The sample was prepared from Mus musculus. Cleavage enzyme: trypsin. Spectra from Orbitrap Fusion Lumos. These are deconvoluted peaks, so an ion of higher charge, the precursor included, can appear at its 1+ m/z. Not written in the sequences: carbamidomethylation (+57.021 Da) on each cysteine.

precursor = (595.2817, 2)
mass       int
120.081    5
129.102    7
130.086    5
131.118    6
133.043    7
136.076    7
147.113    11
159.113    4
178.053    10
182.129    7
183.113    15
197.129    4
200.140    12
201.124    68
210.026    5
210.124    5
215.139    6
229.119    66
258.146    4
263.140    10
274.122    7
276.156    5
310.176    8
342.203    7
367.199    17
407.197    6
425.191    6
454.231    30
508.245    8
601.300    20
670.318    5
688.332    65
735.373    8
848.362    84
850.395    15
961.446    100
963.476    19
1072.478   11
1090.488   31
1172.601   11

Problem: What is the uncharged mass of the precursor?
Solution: Taking the proton mass 1.00728 off the m/z and then multiplying by 2 gives 1188.549 Da.

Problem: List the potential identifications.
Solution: VELCSFSGYK 99%

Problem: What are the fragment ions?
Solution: 120.08 -> immonium F, 129.10 -> y1-H2O, 130.09 -> y1-NH3, 133.04 -> immonium C(cam), 136.08 -> immonium Y, 147.11 -> y1, 201.12 -> a2, 229.12 -> b2, 274.12 -> int LC, 310.18 -> y2, 342.20 -> b3, 367.20 -> y3, 454.23 -> y4, 601.30 -> y5, 670.32 -> y6-H2O, 688.33 -> y6, 848.36 -> y7, 961.45 -> y8, 1072.48 -> y9-H2O, 1090.49 -> y9

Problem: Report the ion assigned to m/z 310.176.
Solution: At m/z 310.176 the ion is y2, which denotes the last 2 residues (YK), charge 1+.